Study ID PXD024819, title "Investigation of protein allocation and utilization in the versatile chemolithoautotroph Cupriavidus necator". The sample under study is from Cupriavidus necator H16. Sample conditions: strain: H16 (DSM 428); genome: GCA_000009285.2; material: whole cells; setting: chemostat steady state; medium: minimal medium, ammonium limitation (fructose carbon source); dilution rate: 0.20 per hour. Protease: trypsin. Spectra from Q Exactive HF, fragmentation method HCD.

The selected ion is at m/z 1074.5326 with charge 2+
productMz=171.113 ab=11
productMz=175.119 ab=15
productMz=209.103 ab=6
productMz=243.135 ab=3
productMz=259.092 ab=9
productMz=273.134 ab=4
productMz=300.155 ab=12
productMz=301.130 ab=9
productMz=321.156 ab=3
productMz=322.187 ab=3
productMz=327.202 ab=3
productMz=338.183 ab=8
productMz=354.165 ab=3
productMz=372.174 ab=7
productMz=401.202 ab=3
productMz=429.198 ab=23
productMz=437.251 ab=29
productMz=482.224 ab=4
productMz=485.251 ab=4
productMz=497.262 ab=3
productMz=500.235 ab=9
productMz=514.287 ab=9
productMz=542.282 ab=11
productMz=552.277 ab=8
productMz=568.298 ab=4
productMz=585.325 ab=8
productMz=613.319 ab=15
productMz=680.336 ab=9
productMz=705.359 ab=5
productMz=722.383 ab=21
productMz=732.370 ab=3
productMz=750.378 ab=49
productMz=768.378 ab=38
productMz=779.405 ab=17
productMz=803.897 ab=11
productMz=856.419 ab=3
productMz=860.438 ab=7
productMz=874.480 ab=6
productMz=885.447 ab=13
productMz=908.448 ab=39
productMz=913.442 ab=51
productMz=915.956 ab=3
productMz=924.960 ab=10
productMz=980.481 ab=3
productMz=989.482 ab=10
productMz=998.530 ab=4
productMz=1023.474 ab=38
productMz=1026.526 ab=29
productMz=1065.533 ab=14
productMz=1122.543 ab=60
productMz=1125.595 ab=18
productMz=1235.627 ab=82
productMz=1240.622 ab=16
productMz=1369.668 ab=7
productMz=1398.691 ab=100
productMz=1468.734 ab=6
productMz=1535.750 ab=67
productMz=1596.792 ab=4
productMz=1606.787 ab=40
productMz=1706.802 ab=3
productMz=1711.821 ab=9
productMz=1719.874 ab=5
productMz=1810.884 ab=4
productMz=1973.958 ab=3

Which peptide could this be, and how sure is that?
{"GIEELAHYIVDEVQDVYR": "99%"}

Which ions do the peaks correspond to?
b(2) (171.113), y(1) (175.119), AH internal (209.103), IE internal (243.135), EE internal (259.092), HY-CO internal (273.134), b(3) (300.155), HY internal (301.130), y(2)-NH3 (321.156), LAH internal (322.187), y(2) (338.183), IEE-H2O internal (354.165), IEE internal (372.174), a(4) (401.202), b(4) (429.198), y(3) (437.251), LAHY internal (485.251), a(5) (514.287), b(5) (542.282), y(4) (552.277), a(6) (585.325), b(6) (613.319), y(5) (680.336), a(7) (722.383), b(7)-H2O (732.370), b(7) (750.378), y(12)++ (768.378), y(6) (779.405), y(13)++ (803.897), b(15)++ (856.419), y(14)++ (860.438), a(8) (885.447), y(7) (908.448), b(8) (913.442), y(15)-H2O++ (915.956), y(15)++ (924.960), y(16)-H2O++ (980.481), y(16)++ (989.482), a(9) (998.530), y(8) (1023.474), b(9) (1026.526), precursor-H2O++ (1065.533), y(9) (1122.543), b(10) (1125.595), y(10) (1235.627), b(11) (1240.622), b(12) (1369.668), y(11) (1398.691), b(13) (1468.734), y(12) (1535.750), b(14) (1596.792), y(13) (1606.787), b(15) (1711.821), y(14) (1719.874), b(16) (1810.884), b(17) (1973.958)